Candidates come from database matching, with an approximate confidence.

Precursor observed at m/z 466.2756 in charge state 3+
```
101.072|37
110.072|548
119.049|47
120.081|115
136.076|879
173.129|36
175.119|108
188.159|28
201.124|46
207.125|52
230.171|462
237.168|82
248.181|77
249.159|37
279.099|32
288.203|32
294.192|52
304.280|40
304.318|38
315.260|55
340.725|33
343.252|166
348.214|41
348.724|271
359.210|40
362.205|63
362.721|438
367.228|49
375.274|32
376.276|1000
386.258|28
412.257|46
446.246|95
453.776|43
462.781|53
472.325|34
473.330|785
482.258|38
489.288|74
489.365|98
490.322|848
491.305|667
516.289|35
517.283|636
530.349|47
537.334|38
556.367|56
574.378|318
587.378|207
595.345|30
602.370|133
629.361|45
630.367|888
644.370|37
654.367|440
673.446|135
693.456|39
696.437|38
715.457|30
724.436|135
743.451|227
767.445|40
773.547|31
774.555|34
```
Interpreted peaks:
* 376.276 = y1+ +K[TMT6plex]
* 491.305 = y2+ +D
* 654.367 = y3+ +Y
* 767.445 = y4+ +L
* 359.210 = b1+ +[TMT6plex]-E
* 446.246 = b2+ +S
* 517.283 = b3+ +A
* 630.367 = b4+ +L
* 743.451 = b5+ +L
* 489.288 = a3+
* 602.370 = a4+
* 715.457 = a5+
* 279.099 = int(YD)
* 136.076 = Y immonium
* 230.171 = cleaved tag
Sequence: [TMT6plex]-ESALLYDK[TMT6plex] (99%)
Precursor mass error: +2.5 ppm
Bonds covered: 7 of 7
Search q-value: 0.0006
Neutral mass: 1395.805 Da
Residues whose order the peaks leave open: none
Likely interfering peptide: [TMT6plex]-LFPHVTPK[TMT6plex], charge 3, m/z 466.30; its peaks: y2+ 473.330, b2+ 490.322, y3+ 574.378, b3+ 587.378, y4+ 673.446, b4+ 724.436

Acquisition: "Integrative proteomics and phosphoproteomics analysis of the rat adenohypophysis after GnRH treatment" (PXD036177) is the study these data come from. The sample originates from Rattus norvegicus. Recorded for this sample: material: adenohypophysis; multiplexed conditions: negative control and GnRH (gonadorelin) treated. Protein digestion was performed with trypsin. Which instrument and fragmentation? Q Exactive HF and HCD.